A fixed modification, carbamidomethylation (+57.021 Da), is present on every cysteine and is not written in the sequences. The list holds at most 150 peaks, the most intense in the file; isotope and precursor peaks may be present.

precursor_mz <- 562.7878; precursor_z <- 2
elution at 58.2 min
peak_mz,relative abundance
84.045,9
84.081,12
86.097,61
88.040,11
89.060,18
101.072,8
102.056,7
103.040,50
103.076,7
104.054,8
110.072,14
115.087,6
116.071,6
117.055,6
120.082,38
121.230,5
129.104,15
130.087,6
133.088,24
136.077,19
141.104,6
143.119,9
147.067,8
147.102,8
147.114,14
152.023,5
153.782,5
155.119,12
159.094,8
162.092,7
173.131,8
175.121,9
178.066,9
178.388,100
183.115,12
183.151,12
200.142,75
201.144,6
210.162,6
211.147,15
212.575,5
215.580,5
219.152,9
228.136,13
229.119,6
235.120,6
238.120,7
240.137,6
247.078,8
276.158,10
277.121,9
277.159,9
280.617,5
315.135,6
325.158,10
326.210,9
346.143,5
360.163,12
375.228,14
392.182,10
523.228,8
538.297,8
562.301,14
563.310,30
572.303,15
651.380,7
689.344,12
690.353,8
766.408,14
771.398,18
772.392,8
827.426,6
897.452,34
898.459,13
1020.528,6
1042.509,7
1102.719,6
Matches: {"NIMDLYVEK": 0.99}
Modified residues: none | Chemical formula: C50H81N11O16S | Matched intensity: 36% | Bond coverage: 7 of 8 | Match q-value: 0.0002 | Species: Homo sapiens | Neutral mass: 1123.561 Da | Residues the ladder does not order: N1-I2
Marked peaks: immonium E-H2O 84.045 | immonium K-NH3 84.081 | immonium L/I 86.097 | immonium D 88.040 | immonium E 102.056 | immonium M 104.054 | y1-H2O 129.104 | y1-NH3 130.087 | immonium Y 136.077 | y1 147.114 | a2 200.142 | a2 isotope 201.144 | b2 228.136 | y2 276.158 | int. IMD 360.163 | y3 375.228 | int. MDLY 523.228 | y4 538.297 | y5 651.380 | y6 766.408 | y7 897.452 | y7 isotope 898.459

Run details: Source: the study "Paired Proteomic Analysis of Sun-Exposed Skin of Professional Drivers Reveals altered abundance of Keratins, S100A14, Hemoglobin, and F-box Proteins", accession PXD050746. The sample was taken from Homo sapiens. Sample conditions: material: facial skin (microdermabrasion sample). Protein cleavage by trypsin. The instrument in this experiment was Orbitrap Fusion Lumos; ions were fragmented by HCD.